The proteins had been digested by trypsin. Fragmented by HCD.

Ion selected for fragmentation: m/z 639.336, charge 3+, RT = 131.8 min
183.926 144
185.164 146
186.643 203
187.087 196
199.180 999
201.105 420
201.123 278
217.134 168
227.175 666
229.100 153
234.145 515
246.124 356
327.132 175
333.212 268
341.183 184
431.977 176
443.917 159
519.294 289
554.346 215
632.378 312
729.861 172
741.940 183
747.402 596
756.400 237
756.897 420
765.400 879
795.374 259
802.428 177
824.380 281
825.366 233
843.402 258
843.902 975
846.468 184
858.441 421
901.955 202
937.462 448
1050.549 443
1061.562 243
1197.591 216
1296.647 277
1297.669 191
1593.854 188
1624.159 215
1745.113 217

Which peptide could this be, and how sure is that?
ISWPDKQNTVDLWVSK
Probability: 99%

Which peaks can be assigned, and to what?
  201.123 b2
  234.145 y2
  333.212 y3
  341.183 internal PDK
  519.294 y4
  632.378 y5
  747.402 y6
  756.400 y13-H2O^2
  756.897 y13-H2O^2 iso1
  765.400 y13^2
  846.468 y7
  858.441 y14^2
  901.955 y15^2
  1061.562 y9

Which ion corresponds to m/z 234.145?
m/z 234.145 is identified as y2, representing the last 2 residues (SK), charge 1+.